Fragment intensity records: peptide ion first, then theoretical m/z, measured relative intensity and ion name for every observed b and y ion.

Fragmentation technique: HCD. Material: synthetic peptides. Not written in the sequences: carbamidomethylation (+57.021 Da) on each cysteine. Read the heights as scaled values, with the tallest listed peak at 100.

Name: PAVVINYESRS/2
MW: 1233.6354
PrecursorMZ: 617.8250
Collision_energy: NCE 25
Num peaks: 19
169.097 82 b2
262.151 3 y2
268.166 100 b3
349.183 14 y3
367.234 74 b4
434.712 2 y7++
478.226 15 y4
480.318 25 b5
533.780 4 y9++
565.304 24 b10++
594.361 7 b6
641.289 21 y5
755.332 67 y6
757.424 3 b7
868.416 85 y7
886.467 3 b8
967.484 65 y8
1066.553 39 y9
1137.590 14 y10

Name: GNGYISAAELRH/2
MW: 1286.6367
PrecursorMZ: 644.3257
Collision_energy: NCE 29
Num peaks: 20
156.077 14 y1
172.072 8 b2
229.093 17 b3
312.178 5 y2
392.156 15 b4
392.209 4 y7++
425.262 11 y3
448.751 6 y8++
505.241 3 b5
530.283 5 y9++
554.305 10 y4
558.793 9 y10++
615.815 1 y11++
625.342 24 y5
696.379 25 y6
783.411 100 y7
896.495 46 y8
1059.558 4 y9
1116.580 5 y10
1132.575 5 b11

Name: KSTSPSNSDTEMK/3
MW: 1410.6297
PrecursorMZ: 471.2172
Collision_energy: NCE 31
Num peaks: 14
147.113 34 y1
216.134 8 b2
278.153 50 y2
404.214 100 b4
407.196 7 y3
501.267 8 b5
504.719 6 y9++
508.244 62 y4
588.299 28 b6
623.271 56 y5
702.342 21 b7
710.303 74 y6
824.345 45 y7
911.378 9 y8

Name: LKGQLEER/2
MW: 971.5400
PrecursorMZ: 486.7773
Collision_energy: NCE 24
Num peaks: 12
175.119 4 y1
242.186 20 b2
299.208 1 b3
304.162 8 y2
430.235 36 y7++
433.204 3 y3
546.288 7 y4
669.393 4 b6
674.347 4 y5
731.368 100 y6
798.436 3 b7
859.463 3 y7

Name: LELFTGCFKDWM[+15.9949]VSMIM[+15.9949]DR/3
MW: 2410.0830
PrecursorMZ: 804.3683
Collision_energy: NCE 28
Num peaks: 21
175.119 11 y1
243.134 100 b2
356.218 36 b3
437.181 8 y3
503.286 7 b4
550.265 10 y4
681.306 16 y5
699.332 5 b11++
722.325 8 y11++
768.338 43 y6
795.859 17 y12++
867.406 28 y7
875.875 8 y13++
904.385 40 y14++
954.909 64 y15++
1014.442 7 y8
1028.443 56 y16++
1084.985 33 y17++
1149.507 7 y18++
1200.521 6 y9
1315.548 9 y10

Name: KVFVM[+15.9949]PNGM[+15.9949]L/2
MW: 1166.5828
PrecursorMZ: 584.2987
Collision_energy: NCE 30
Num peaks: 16
132.102 26 y1
228.171 15 b2
279.137 22 y2
336.159 13 y3
375.239 13 b3
416.723 6 b7++
445.234 58 b8++
450.202 3 y4
474.307 33 b4
518.751 14 b9++
547.254 100 y5
621.343 62 b5
694.290 19 y6
832.439 13 b7
889.460 57 b8
1036.495 19 b9

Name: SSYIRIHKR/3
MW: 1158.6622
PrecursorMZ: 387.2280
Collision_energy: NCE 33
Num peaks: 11
175.071 10 b2
175.119 55 y1
220.640 1 y3++
303.214 8 y2
355.233 7 y5++
411.775 42 y6++
440.273 10 y3
493.306 100 y7++
536.822 78 y8++
553.357 11 y4
607.320 2 b5

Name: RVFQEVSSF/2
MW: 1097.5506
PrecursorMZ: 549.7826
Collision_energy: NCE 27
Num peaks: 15
166.086 74 y1
253.118 71 y2
256.177 4 b2
266.156 3 b4++
330.677 16 b5++
340.150 21 y3
380.211 8 b6++
403.245 8 b3
423.727 13 b7++
439.219 2 y4
531.304 20 b4
660.346 84 b5
759.415 100 b6
846.447 75 b7
933.479 47 b8

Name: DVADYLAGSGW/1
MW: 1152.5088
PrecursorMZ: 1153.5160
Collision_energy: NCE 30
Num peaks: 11
205.097 12 y1
215.103 40 b2
262.119 19 y2
286.140 36 b3
401.167 100 b4
406.172 12 y4
477.209 32 y5
564.230 55 b5
590.293 11 y6
677.314 41 b6
748.351 12 b7

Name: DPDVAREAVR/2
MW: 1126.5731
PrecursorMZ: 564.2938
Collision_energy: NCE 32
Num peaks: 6
175.119 4 y1
328.114 1 b3
345.224 1 y3
400.741 15 y7++
458.254 2 y8++
506.780 100 y9++

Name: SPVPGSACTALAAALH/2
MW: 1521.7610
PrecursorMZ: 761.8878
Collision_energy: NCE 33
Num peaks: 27
156.077 100 y1
185.092 71 b2
269.161 21 y2
284.160 29 b3
340.198 11 y3
381.213 3 b4
411.235 12 y4
438.235 1 b5
464.239 1 y9++
482.272 14 y5
543.274 1 y11++
595.356 9 y6
596.304 1 b7
620.311 94 y13++
666.393 8 y7
669.845 4 y14++
767.441 10 y8
927.472 11 y9
998.509 6 y10
1041.503 2 b11
1085.541 10 y11
1112.541 1 b12
1142.562 11 y12
1183.578 2 b13
1239.615 46 y13
1254.615 1 b14
1338.683 4 y14

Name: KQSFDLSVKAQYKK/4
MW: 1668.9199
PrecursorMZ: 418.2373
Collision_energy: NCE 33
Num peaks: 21
147.113 41 y1
257.161 20 b2
275.208 16 y2
303.648 2 b5++
317.859 8 y8+++
344.193 31 b3
345.194 6 b9+++
383.235 55 y6++
432.769 29 y7++
438.271 16 y3
476.285 100 y8++
491.261 29 b4
532.827 18 y9++
566.330 10 y4
590.340 12 y10++
606.288 80 b5
637.367 59 y5
719.372 4 b6
765.462 43 y6
864.530 4 y7
951.562 6 y8

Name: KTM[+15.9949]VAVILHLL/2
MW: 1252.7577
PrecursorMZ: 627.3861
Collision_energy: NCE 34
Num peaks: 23
132.102 12 y1
230.150 7 b2
245.186 22 y2
377.185 5 b3
380.225 5 b7++
382.245 48 y3
436.767 3 b8++
476.254 5 b4
495.329 13 y4
505.297 91 b9++
547.291 9 b5
561.839 19 b10++
563.339 2 y10++
608.413 8 y5
646.359 25 b6
707.481 4 y6
759.443 43 b7
778.519 9 y7
872.527 100 b8
877.587 6 y8
1009.586 5 b9
1024.622 5 y9
1125.670 5 y10

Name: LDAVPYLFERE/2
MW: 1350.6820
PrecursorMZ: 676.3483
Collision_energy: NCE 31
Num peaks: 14
148.060 2 y1
229.118 30 b2
300.155 69 b3
304.162 3 y2
399.224 6 b4
433.204 2 y3
477.240 15 y7++
580.273 5 y4
693.357 7 y5
856.420 5 y6
953.473 100 y7
1052.541 2 y8
1123.578 3 y9
1238.605 2 y10